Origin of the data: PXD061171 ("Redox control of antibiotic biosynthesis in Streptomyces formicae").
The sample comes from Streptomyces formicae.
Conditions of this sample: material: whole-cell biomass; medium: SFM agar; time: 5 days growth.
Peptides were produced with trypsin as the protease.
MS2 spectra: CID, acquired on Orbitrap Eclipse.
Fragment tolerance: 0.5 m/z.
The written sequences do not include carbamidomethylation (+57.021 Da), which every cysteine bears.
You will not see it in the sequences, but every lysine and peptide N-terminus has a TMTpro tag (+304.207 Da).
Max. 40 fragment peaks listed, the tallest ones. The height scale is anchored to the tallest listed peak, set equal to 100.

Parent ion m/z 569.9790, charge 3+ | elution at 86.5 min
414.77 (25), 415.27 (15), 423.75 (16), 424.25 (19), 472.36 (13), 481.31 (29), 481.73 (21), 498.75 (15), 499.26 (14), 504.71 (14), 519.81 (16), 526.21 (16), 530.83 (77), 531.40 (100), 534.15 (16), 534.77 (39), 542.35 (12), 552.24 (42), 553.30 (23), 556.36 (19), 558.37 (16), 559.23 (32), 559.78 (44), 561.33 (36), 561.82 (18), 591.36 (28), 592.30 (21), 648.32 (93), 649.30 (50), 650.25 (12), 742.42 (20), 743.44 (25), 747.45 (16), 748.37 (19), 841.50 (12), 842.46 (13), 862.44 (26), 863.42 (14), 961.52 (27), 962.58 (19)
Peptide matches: {"LLDTVDVGGDFPR": "99%"}
PTMs: only the fixed ones; Chemical formula: C70[13C]7H123N17[15N]2O24; Theoretical neutral mass: 1706.9164 Da; Precursor mass error: -0.7 ppm; Cleavages seen: 5 of 12; Taxon: Streptomyces formicae
Peak annotations: 531.40 b2; 648.32 y6; 530.83 b7 2+; 649.30 y6 iso1; 559.78 b8 2+; 481.31 y9 2+ or b6 2+; 591.36 y5; 961.52 y9 or b6; 862.44 y8; 747.45 y7 or b4; 534.15 y4; 863.42 y8 iso1; 472.36 b6-H2O 2+ or y9-H2O 2+